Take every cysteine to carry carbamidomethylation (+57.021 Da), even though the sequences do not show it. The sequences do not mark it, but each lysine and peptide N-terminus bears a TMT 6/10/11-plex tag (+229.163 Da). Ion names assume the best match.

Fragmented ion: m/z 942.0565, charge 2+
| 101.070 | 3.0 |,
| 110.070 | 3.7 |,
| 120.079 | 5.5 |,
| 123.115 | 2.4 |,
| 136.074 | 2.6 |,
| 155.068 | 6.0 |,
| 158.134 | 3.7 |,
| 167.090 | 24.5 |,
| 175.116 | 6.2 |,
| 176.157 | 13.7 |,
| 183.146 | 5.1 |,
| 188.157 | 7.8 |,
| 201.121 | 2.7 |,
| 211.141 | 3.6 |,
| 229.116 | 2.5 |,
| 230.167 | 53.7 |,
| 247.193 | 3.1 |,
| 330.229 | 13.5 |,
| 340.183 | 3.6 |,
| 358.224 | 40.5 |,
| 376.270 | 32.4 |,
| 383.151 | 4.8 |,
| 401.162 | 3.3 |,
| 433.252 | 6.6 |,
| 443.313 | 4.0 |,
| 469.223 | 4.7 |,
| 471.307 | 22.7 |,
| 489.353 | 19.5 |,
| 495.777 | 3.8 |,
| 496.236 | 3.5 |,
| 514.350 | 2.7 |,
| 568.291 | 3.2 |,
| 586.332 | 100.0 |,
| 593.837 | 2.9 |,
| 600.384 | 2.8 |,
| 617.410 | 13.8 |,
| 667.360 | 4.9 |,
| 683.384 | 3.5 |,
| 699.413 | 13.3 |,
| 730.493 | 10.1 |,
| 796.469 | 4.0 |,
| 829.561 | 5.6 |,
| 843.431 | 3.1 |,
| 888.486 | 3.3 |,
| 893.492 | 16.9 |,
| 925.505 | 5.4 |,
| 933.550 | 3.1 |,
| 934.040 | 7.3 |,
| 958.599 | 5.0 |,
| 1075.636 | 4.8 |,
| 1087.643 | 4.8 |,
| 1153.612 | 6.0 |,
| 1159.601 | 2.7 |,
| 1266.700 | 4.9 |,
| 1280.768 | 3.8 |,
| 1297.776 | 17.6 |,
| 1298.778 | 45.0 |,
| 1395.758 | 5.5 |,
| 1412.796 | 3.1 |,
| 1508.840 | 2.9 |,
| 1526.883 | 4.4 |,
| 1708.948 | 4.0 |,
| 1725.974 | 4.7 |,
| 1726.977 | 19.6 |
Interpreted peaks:
- y1 +K, 376.270
- y2 +L, 489.353
- y3 +Q, 617.410
- y4 +L, 730.493
- y5 +V, 829.561
- y6 +E, 958.599
- y7 +E, 1087.643
- y9 +PI, 1297.776
- y10 +D, 1412.796
- b1 +Q, 358.224
- b2 +L, 471.307
- b3 +D, 586.332
- b4 +P, 683.384
- b5 +I, 796.469
- b6 +E, 925.505
- b8 +EV, 1153.612
- b9 +L, 1266.700
- y3-NH3, 600.384
- a1, 330.229
- a2, 443.313
- int. PI-CO, 183.146
- int. LD-CO, 201.121
- int. PI, 211.141
- int. LD, 229.116
- int. PIE, 340.183
- int. PIEE, 469.223
- int. PIEEV, 568.291
- immonium Q, 101.070
- whole tag, 230.167
Shortlist:
#1 QLDPIEEVLQLK | strong, 90%
Modified residues: only the fixed ones
Formula: C80[13C]8H149N17[15N]2O25
Precursor error: -10.4 ppm
Backbone bonds with an ion: 11 of 11
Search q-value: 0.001
Protein's organism: Nematostella vectensis
Precursor neutral mass: 1882.098 Da
Order not fixed by the main ion series: none

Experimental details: The sample derives from Nematostella vectensis. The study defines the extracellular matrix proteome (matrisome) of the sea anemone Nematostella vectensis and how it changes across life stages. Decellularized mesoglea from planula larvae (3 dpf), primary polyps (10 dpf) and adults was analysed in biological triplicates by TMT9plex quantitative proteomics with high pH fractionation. Enzymatic digestion was performed using trypsin. Acquisition instrument: Q Exactive.